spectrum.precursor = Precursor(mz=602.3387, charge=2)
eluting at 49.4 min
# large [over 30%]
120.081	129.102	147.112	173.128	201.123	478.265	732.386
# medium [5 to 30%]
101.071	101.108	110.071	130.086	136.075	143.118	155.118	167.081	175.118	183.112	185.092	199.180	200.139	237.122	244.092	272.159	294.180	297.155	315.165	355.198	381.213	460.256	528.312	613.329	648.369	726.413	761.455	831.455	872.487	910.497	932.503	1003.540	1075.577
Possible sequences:
1) KADQIGLPSFK | 99%
PTMs: none
Elemental formula: C55H90N14O16
Explained intensity: 62%
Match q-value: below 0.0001
Neutral mass: 1202.663 Da
Assigned peaks:
- 129.102: y1-H2O
- 478.265: y4
- 120.081: imm(F)
- 147.112: y1
- 648.369: y6
- 130.086: y1-NH3
- 726.413: b7
- 294.180: y2
- 315.165: b3
- 1075.577: y10
- 761.455: y7
- 183.112: b2-NH3
- 244.092: int(DQ)
- 381.213: y3
- 200.139: b2
- 460.256: y4-H2O
- 297.155: b3-H2O
- 101.071: imm(Q)
- 613.329: b6
- 910.497: b9
- 101.108: a1
- 355.198: b7-NH3 2+
- 185.092: int(PS)
- 167.081: int(PS-H2O)
- 872.487: y8-NH3

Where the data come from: The specimen is from Drosophila melanogaster. Peptides were generated by digestion with trypsin. Acquired on Q Exactive with HCD.